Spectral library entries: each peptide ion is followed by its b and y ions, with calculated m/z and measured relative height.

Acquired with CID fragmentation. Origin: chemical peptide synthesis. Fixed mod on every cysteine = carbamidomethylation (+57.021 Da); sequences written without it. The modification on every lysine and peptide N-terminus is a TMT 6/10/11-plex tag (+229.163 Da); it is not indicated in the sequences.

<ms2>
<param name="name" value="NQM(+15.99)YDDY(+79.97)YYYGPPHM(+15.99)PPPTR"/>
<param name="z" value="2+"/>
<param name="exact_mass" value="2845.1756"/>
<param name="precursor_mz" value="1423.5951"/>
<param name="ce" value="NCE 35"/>
<productMz>567.325 1012.424 897.397 1834.766 948.472 1102.546 1949.793 1045.525 1418.517 1744.644 1801.665 1265.609 1428.673 714.360 1255.454 1251.992 1581.581 1591.736 472.272 1336.539 782.370 1032.914 1237.489 1286.015 619.307 1898.718 851.419 975.400 1066.919 1187.963 470.272 1140.436 633.308 714.840 1114.445 1188.963 796.372</productMz>
<I>1000 910 820 710 690 600 470 450 410 330 320 210 160 150 140 120 120 120 80 80 70 70 70 70 60 60 50 50 50 50 40 40 30 30 30 30 20</I>
<ion>"y5" "b6" "b5" "y14" "y8" "y10" "y15" "y9" "b8" "b10" "b11" "y11" "y12" "y6" "b7" "y19++" "b9" "y13" "b2" "b19++" "b4" "y16++" "b17++" "b18++" "b3" "b12" "y7" "y15++" "b14++" "y18++" "y4" "b15++" "y11++" "y12++" "y17++" "b16++" "y13++"</ion>
</ms2>

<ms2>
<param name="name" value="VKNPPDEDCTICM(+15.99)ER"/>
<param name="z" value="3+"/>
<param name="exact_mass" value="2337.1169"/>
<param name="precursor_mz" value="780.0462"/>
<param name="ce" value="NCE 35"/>
<productMz>555.340 677.374 400.773 800.539 619.861 985.390 1229.459 769.800 1005.450 1082.510 343.752 449.300 611.228 724.312 757.390 864.456 944.471 1538.592</productMz>
<I>1000 667 333 278 167 167 167 111 111 111 56 56 56 56 56 56 56 56</I>
<ion>"b6++" "b8++" "b3++" "b3" "b7++" "y7" "y9" "y12++" "y14++" "b14++" "b2++" "b4++" "y4" "y5" "b9++" "b11++" "b12++" "y12"</ion>
</ms2>

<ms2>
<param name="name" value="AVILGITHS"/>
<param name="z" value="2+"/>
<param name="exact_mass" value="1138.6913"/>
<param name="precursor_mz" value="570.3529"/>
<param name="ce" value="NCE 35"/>
<productMz>517.832 243.109 897.597 344.156 513.360 796.549 514.262 627.346 683.465 626.444 457.241 400.276 370.719 301.207 420.253 740.430 229.124 257.635 839.499</productMz>
<I>1000 337 291 267 267 256 233 198 186 116 93 81 58 47 47 35 23 23 23</I>
<ion>"b8++" "y2" "b7" "y3" "b3" "b6" "y5" "y6" "b5" "b4" "y4" "b2" "y7++" "b1" "y8++" "y7" "y4++" "y5++" "y8"</ion>
</ms2>

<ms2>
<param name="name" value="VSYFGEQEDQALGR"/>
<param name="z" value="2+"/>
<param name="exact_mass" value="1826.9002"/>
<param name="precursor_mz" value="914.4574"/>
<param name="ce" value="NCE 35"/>
<productMz>1284.595 544.320 1499.676 1102.512 1249.581 726.402 1412.653 579.334 659.347 329.239 416.271 1169.568 783.424 1040.525 1483.690 551.760 1653.796 788.390 1045.491 1596.774 345.224</productMz>
<I>1000 770 510 330 270 260 250 230 190 180 180 170 150 110 100 80 70 60 60 60 20</I>
<ion>"b9" "y5" "y13" "y10" "y11" "b4" "b10" "b3" "y6" "b1" "b2" "b8" "b5" "b7" "b11" "y10++" "b13" "y7" "y9" "b12" "y3"</ion>
</ms2>